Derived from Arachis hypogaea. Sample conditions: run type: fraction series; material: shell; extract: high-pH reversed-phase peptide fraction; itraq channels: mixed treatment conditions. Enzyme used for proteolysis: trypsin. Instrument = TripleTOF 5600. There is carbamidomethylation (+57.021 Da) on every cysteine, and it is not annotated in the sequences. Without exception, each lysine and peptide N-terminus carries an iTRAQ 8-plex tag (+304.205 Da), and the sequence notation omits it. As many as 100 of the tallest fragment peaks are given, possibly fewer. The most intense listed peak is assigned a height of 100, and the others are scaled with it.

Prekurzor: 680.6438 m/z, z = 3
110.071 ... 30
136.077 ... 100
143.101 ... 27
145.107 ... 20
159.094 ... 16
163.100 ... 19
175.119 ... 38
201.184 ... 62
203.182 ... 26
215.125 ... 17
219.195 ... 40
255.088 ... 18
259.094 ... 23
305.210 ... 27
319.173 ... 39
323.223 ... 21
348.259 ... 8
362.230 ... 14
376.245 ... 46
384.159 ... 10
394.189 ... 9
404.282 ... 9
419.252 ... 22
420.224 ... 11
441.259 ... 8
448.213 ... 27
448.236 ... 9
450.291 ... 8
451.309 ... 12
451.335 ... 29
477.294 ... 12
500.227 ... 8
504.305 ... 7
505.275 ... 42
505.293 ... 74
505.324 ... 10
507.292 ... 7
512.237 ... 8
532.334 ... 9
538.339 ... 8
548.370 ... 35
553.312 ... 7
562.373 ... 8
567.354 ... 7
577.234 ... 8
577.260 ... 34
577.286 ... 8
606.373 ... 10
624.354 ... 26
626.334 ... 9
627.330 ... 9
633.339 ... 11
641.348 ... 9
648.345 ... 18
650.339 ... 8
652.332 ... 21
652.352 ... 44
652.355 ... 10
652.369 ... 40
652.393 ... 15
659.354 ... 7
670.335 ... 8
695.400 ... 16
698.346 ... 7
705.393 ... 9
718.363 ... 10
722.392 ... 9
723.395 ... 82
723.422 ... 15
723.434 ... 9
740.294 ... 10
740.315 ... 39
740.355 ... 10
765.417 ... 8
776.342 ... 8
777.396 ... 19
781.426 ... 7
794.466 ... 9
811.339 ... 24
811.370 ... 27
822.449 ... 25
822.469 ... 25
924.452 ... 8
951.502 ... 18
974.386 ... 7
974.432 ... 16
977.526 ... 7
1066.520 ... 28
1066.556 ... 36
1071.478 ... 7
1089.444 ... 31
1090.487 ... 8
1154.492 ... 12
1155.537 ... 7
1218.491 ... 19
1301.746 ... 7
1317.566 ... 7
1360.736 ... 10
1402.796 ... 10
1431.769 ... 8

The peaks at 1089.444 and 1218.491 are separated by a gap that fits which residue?
Between the peaks lies a gap of 129.047, matching glutamate (E), for which the residue mass is 129.043.

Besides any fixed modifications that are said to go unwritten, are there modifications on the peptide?
Negative.

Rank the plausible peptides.
AEFAVEDYAYEEGSR - high, 99%

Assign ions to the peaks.
mz,ion
136.077,immonium Y
723.395,b4+
505.293,b2+
376.245,b1+
319.173,y3+
740.315,y6+
175.119,y1+
577.260,y5+
1089.444,y9+
1066.520,b7+
448.213,y4+
305.210,tag ion
811.370,y7+
624.354,a3+
822.469,b5+
1218.491,y10+
951.502,b6+
695.400,a4+
974.432,y8+
477.294,a2+
652.355,b3+
705.393,b4-H2O+
794.466,a5+
348.259,a1+
1317.566,y11+

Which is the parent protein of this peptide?
DEAD-box ATP-dependent RNA helicase (Ahy_B07g088496, A0A444YEL8), residues 81 to 95 (not unique: other genes encoding it, 1).

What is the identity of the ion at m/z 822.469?
m/z 822.469 is b5+: the first 5 residues (AEFAV), charge 1+.